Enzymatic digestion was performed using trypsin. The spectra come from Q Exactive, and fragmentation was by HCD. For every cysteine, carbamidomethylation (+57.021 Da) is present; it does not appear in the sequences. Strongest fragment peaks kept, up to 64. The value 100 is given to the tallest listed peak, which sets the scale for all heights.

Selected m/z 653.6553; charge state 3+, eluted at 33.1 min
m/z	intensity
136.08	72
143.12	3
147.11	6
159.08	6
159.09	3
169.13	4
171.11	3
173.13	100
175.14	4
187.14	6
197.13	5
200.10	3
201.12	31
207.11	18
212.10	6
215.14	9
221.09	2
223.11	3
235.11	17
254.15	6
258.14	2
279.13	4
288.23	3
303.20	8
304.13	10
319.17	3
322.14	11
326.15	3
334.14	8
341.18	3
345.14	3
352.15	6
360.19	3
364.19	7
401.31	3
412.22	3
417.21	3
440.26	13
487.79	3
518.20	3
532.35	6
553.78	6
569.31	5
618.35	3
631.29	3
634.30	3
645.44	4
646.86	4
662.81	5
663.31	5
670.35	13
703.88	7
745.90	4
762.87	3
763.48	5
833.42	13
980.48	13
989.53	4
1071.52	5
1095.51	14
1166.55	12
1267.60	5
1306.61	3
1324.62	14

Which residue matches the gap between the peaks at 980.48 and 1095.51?
gap=115.03; residue=aspartate (D); residue mass=115.03

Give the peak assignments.
y(1) +K = 147.11, y(3) +GV = 303.20, y(4) +H = 440.26, y(5) +E = 569.31, y(6) +T = 670.35, y(7) +Y = 833.42, y(7)^2 = 417.21, y(8) +F = 980.48, y(9) +D = 1095.51, y(10) +A = 1166.55, y(11) +T = 1267.60, y(11)^2 = 634.30, y(12) +G = 1324.62, y(12)^2 = 662.81, y(14)^2 +SL = 762.87, b(2) +SL = 201.12, b(3) +Y = 364.19, y(12)-H2O = 1306.61, a(2) = 173.13, internal LG-CO = 143.12, internal AS = 159.08, internal LG = 171.11, internal YA-CO = 207.11, internal YA = 235.11, internal SLG = 258.14, internal YAS-H2O = 304.13, internal YAS = 322.14, internal ADF = 334.14, internal GTAD = 345.14, immonium Y = 136.08, y(12)^2+i = 663.31

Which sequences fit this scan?
SLYASLGTADFYTEHGVK [99%]

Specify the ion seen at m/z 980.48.
The signal at m/z 980.48 corresponds to y(8), namely the last 8 residues (FYTEHGVK), charge 1+.

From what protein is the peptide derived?
Multifunctional protein CAD (CAD, P27708), residues 1341 to 1358.

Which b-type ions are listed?
b2 and b3.

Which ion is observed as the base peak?
m/z 173.13 is labelled a(2), which refers to the first 2 residues (SL), charge 1+, minus CO.